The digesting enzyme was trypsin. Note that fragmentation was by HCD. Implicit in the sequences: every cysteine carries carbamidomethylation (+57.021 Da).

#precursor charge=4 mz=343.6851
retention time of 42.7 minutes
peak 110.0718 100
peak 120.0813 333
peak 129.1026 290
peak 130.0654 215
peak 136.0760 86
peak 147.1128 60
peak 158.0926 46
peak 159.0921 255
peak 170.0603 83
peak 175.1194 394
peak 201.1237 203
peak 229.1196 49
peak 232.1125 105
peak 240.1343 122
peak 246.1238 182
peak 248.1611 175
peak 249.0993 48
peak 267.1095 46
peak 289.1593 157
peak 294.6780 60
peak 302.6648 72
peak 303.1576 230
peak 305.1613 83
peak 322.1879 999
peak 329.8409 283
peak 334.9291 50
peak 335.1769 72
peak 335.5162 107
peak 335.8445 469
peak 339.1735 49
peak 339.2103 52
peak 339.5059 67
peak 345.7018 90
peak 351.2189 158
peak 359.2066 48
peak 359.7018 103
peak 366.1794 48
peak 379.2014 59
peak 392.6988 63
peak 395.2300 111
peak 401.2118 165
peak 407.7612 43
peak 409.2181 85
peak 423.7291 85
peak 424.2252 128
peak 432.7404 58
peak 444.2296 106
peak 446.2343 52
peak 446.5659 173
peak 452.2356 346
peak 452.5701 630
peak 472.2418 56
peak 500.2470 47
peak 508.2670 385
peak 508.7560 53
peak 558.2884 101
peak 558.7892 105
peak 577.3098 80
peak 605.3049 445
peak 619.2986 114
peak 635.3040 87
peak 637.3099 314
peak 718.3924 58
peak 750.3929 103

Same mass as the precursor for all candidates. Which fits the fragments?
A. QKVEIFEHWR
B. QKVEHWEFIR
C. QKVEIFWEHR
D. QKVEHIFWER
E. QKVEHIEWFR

The answer is QKVEHIEWFR, option E.

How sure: secure, 99%
Peak labels: 175.1194 -> y1 +R, 322.1879 -> y2 +F, 508.2670 -> y3 +W, 637.3099 -> y4 +E, 750.3929 -> y5 +I, 444.2296 -> y6++ +H, 508.7560 -> y7++ +E, 339.5059 -> y7+++, 558.2884 -> y8++ +V, 432.7404 -> b7++, 158.0926 -> y1-NH3, 305.1613 -> y2-NH3, 246.1238 -> y3-NH3++, 619.2986 -> y4-H2O, 500.2470 -> y7-NH3++, 240.1343 -> b2-NH3, 605.3049 -> b5-NH3, 302.6648 -> b5-H2O++, 303.1576 -> b5-NH3++, 718.3924 -> b6-NH3, 359.2066 -> b6-H2O++, 359.7018 -> b6-NH3++, 423.7291 -> b7-H2O++, 424.2252 -> b7-NH3++, 201.1237 -> internal VE-CO, 229.1196 -> internal VE, 249.0993 -> internal EH-H2O, 267.1095 -> internal EH, 366.1794 -> internal VEH, 110.0718 -> Imm-H, 120.0813 -> Imm-F, 159.0921 -> Imm-W, 558.7892 -> y8++ isotope